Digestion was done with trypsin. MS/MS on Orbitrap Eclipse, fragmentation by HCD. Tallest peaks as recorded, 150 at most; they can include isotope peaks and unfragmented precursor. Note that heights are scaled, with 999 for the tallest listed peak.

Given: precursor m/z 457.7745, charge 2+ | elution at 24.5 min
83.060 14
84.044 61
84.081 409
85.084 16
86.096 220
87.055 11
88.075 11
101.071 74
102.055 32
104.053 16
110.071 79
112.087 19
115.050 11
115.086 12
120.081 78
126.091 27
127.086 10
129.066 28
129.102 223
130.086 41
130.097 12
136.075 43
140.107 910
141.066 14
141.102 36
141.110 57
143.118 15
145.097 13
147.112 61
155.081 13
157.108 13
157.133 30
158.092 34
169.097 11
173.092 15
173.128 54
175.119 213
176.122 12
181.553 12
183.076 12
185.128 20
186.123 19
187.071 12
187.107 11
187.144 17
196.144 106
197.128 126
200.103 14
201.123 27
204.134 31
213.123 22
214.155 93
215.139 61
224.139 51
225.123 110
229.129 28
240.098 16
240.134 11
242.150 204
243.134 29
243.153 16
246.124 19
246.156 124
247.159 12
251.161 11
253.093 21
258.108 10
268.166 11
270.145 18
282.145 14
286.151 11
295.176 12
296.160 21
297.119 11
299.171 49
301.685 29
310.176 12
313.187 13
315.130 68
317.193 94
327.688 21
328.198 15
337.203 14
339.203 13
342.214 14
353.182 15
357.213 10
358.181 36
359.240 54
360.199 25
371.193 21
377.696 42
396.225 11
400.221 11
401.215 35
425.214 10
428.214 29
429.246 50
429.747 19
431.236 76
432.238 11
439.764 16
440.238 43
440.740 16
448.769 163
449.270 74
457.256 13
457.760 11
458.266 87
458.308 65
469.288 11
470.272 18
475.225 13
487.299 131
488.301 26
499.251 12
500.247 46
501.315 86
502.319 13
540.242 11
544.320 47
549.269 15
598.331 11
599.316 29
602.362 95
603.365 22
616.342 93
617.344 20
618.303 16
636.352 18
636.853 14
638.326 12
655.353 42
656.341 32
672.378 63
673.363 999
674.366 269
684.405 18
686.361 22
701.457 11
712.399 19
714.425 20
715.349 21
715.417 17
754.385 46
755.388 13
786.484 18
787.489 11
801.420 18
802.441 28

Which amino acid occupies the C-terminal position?
R, that is, arginine.

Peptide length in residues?
Residue count: 8.

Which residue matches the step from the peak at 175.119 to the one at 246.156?
The interval measures 71.037 and matches alanine (A), residue mass 71.037.

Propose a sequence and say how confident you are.
  QLATK(+56.03)AAR: 0.90

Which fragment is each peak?
imm(Q-NH3): 84.044
imm(L/I): 86.096
a1: 101.071
imm(R-NH3): 112.087
y1-H2O: 157.108
y1-NH3: 158.092
y1: 175.119
y1 M+1: 176.122
a2: 214.155
b2-H2O: 224.139
b2-NH3: 225.123
y2-NH3: 229.129
b2: 242.150
b2 M+1: 243.153
y2: 246.156
y2 M+1: 247.159
y4 2+: 251.161
b3-H2O: 295.176
b3-NH3: 296.160
y5 2+: 301.685
b3: 313.187
y3: 317.193
y6-H2O 2+: 328.198
y6 2+: 337.203
internal ATK(+56.03)-H2O: 339.203
internal ATK(+56.03): 357.213
b4-H2O: 396.225
p-H2O 2+: 448.769
p-H2O 2+ M+1: 449.270
y4: 501.315
y4 M+1: 502.319
y5: 602.362
y5 M+1: 603.365
y7: 786.484
y7 M+1: 787.489

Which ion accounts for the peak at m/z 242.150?
Ion b2 is the peak at m/z 242.150: the first 2 residues (QL), charge 1+.

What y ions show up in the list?
y1, y2, y3, y4, y5, y6 and y7.

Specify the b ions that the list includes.
b2 and b3.

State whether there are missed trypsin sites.
Count: 0.